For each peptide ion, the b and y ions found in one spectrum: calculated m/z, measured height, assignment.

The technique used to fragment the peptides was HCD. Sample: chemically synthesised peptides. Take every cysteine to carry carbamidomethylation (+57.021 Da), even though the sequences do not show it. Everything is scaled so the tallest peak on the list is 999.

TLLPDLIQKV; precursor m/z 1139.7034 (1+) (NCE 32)
215.139	340	b(2)
246.181	210	y(2)
328.223	260	b(3)
374.240	280	y(3)
425.276	20	b(4)
487.324	220	y(4)
540.303	390	b(5)
600.408	290	y(5)
653.387	819	b(6)
715.435	30	y(6)
766.471	310	b(7)
812.488	999	y(7)
894.529	110	b(8)
925.572	230	y(8)
1022.624	50	b(9)
1038.656	10	y(9)

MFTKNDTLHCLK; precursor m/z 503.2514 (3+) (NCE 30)
147.113	214	y(1)
260.197	71	y(2)
279.116	153	b(2)
279.147	173	y(4)++
335.689	51	y(5)++
380.164	41	b(3)
386.213	71	y(6)++
419.692	20	b(7)++
420.228	336	y(3)
443.726	10	y(7)++
500.748	153	y(8)++
544.763	20	b(9)++
557.286	571	y(4)
564.795	408	y(9)++
615.319	999	y(10)++
670.370	194	y(5)
681.321	10	b(11)++
688.853	805	y(11)++
771.418	153	y(6)
838.376	71	b(7)
886.445	133	y(7)
951.460	31	b(8)
1000.488	479	y(8)
1128.583	31	y(9)

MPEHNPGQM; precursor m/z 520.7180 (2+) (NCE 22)
150.058	260	y(1)
229.101	30	b(2)
278.117	120	y(2)
335.138	30	y(3)
358.143	30	b(3)
382.163	90	b(7)++
432.191	539	y(4)
446.193	999	b(8)++
455.198	430	y(8)++
495.202	70	b(4)
546.234	60	y(5)
609.245	380	b(5)
683.293	20	y(6)
706.298	40	b(6)
763.319	260	b(7)
812.336	50	y(7)
891.378	310	b(8)
909.388	290	y(8)

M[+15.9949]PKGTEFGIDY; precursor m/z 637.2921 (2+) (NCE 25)
182.081	350	y(1)
297.108	999	y(2)
373.190	30	b(3)
404.189	20	b(7)++
410.192	40	y(3)
432.700	200	b(8)++
467.214	20	y(4)
489.242	120	b(9)++
515.248	20	y(9)++
531.260	20	b(5)
546.755	490	b(10)++
614.282	60	y(5)
660.302	180	b(6)
807.371	190	b(7)
864.392	709	b(8)
977.476	629	b(9)
1029.489	30	y(9)
1092.503	270	b(10)
1126.542	30	y(10)

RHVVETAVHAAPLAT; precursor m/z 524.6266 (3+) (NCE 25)
120.066	460	y(1)
191.103	130	y(2)
397.219	10	b(7)++
401.239	30	y(4)
492.304	40	b(4)
515.283	140	b(9)++
550.802	200	b(10)++
586.320	899	b(11)++
621.347	30	b(5)
634.847	110	b(12)++
691.389	999	b(13)++
726.907	769	b(14)++
793.432	30	b(7)
892.500	50	b(8)
1171.633	30	b(11)

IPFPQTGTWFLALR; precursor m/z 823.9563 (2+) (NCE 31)
175.119	100	y(1)
211.144	440	b(2)
288.203	40	y(2)
358.213	190	b(3)
455.265	20	b(4)
472.324	60	y(4)
583.324	20	b(5)
596.827	20	y(10)++
619.393	90	y(5)
645.354	999	y(11)++
684.372	10	b(6)
718.888	200	y(12)++
767.414	130	y(13)++
805.472	90	y(6)
906.520	50	y(7)
963.541	220	y(8)
1064.589	350	y(9)
1192.647	120	y(10)
1289.700	619	y(11)
1436.769	180	y(12)
1533.821	20	y(13)